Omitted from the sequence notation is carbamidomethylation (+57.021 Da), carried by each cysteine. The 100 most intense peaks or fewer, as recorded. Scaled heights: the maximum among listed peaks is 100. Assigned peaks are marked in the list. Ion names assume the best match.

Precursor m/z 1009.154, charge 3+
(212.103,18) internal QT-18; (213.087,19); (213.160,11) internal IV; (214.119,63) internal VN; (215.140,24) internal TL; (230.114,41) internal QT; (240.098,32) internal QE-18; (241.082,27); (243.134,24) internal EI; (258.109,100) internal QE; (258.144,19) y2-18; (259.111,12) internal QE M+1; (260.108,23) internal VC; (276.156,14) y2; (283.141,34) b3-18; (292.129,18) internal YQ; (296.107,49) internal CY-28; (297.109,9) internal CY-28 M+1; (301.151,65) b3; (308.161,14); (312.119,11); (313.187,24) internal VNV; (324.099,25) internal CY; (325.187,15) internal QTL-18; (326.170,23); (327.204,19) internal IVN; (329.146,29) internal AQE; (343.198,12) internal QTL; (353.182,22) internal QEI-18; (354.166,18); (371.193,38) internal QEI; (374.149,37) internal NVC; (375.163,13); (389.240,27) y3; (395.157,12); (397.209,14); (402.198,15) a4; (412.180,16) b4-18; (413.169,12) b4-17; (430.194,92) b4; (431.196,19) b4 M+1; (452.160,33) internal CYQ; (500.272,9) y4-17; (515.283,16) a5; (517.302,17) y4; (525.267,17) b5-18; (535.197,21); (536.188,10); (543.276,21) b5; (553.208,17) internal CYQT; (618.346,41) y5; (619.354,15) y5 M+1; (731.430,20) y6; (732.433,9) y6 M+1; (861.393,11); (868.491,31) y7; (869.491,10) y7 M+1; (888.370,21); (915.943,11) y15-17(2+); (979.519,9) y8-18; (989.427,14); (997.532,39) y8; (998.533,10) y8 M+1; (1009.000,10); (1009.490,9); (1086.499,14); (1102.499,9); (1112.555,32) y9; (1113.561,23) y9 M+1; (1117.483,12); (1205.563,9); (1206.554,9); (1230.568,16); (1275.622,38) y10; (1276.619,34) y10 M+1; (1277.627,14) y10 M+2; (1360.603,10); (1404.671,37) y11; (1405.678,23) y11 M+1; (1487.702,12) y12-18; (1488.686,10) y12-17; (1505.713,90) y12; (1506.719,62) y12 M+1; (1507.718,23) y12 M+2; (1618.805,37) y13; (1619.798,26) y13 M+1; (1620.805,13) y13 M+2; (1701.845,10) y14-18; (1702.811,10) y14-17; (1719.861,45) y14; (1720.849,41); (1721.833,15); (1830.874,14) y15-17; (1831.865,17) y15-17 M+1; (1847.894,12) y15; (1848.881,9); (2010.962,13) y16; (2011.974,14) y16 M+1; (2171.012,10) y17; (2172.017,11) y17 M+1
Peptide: TAQEIVNVCYQTLTEYDEHLTQLEK
Certainty: more likely than not
Other candidates: TQAEIVNVCYQTLTEYDEHLTQLEK (less likely)
Neutral mass: 3024.440 Da

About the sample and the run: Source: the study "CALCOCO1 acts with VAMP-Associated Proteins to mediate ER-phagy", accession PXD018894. The sample was sourced from Homo sapiens. Sample conditions: strain: Flp-In T-REx HEK293; material: cell lysate; genotype: stable expression of EGFP-CALCOCO1; treatment: bait: EGFP-CALCOCO1; extract: GFP immunoprecipitate. The proteins underwent trypsin digestion. The spectra come from Q Exactive, and fragmentation was by HCD.